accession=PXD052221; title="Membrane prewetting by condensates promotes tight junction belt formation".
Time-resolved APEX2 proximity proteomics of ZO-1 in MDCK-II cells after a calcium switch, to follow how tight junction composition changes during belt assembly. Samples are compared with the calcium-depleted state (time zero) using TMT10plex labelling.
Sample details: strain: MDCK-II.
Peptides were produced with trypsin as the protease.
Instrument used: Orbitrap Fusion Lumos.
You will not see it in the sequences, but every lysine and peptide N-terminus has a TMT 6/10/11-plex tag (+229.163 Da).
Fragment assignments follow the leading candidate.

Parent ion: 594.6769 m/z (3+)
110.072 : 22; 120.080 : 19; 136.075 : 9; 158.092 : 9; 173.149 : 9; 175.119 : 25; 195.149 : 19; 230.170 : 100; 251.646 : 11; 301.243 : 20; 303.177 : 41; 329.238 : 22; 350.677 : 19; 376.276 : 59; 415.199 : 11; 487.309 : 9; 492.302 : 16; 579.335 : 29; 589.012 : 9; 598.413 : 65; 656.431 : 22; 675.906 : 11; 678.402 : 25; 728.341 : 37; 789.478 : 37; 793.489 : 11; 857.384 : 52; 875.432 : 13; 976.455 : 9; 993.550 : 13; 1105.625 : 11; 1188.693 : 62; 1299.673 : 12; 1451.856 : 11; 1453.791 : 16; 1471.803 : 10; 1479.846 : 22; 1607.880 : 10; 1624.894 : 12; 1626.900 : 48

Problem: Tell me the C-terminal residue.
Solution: The residue is arginine (R).

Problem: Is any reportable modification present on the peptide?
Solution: No modification to report.

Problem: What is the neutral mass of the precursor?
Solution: M = (m/z − 1.00728) × 3 = 1781.009 Da.

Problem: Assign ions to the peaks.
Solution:
175.119 → y1
303.177 → y2
789.478 → y4
1453.791 → y10
329.238 → b1
492.302 → b2
579.335 → b3
678.402 → b4
993.550 → b7
675.906 → b8^2
1479.846 → b9
158.092 → y1-NH3
301.243 → a1
1451.856 → a9
136.075 → imm. Y
230.170 → tag ion

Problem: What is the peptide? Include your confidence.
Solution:
  VYSVLSDKEQR (prob. 99%)